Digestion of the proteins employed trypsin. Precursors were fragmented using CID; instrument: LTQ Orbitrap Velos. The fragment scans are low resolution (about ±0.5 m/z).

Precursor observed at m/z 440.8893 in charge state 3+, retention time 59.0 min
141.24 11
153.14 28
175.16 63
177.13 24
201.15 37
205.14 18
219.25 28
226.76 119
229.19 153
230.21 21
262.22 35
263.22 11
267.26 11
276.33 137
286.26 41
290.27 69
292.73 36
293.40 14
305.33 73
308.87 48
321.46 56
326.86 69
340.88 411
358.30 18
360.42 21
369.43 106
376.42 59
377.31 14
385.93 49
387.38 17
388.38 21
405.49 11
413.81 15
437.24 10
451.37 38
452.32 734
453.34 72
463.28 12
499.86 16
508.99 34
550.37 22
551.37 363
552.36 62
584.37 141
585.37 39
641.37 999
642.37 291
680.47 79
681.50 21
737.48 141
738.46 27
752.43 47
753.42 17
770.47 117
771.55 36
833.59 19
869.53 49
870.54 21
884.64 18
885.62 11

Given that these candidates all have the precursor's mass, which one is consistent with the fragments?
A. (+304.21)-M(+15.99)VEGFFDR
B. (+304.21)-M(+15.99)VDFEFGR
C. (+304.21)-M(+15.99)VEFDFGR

A, namely (+304.21)-M(+15.99)VEGFFDR. b and y ions that find a matching peak: 16 for A, 6 for B and 9 for C.

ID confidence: secure, 99%
Fragment ions: 175.16 [y1], 219.25 [y3++], 226.76 [b1++], 276.33 [b2++], 290.27 [y2], 292.73 [y4++], 321.46 [y5++], 340.88 [b3++], 369.43 [b4++], 385.93 [y6++], 452.32 [b1], 453.34 [b1 13C], 551.37 [b2], 552.36 [b2 13C], 584.37 [y4], 585.37 [y4 13C], 641.37 [y5], 642.37 [y5 13C], 680.47 [b3], 681.50 [b3 13C], 737.48 [b4], 738.46 [b4 13C], 752.43 [y6-H2O], 753.42 [y6-H2O 13C], 770.47 [y6], 771.55 [y6 13C], 869.53 [y7], 870.54 [y7 13C]